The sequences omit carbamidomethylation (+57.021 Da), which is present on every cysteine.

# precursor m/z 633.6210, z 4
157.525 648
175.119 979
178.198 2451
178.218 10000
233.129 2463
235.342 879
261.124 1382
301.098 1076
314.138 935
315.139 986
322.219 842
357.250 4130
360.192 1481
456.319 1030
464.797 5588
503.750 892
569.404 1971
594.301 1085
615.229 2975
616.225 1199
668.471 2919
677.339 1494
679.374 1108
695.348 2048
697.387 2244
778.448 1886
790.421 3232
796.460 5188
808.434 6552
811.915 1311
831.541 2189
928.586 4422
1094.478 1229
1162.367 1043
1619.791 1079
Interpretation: HQQTVTIPPKSSLSVPYVIVPLK
Confidence: fairly high
Calculated monoisotopic mass: 2530.4523 Da; Precursor error: +1.0 ppm; Bond coverage: 9 of 22; Order not fixed by the main ion series: H1-V5, P8-V15, P21-K23
Peak labels: 357.250 (y3) | 456.319 (y4) | 569.404 (y5) | 668.471 (y6) | 831.541 (y7) | 928.586 (y8) | 464.797 (y8^2) | 594.301 (b5) | 695.348 (b6) | 808.434 (b7) | 677.339 (b6-H2O) | 790.421 (b7-H2O) | 233.129 (int PY-CO) | 261.124 (int PY) | 360.192 (int VPY)

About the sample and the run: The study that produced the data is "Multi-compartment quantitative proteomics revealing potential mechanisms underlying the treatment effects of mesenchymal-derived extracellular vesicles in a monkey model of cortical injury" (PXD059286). The specimen is from Macaca mulatta. Conditions of this sample: material: depleted plasma; health: cortical injury of primary motor cortex; time: 14 days after injury (before second infusion). Proteolysis: trypsin. The spectra come from Orbitrap Fusion Lumos, and fragmentation was by HCD.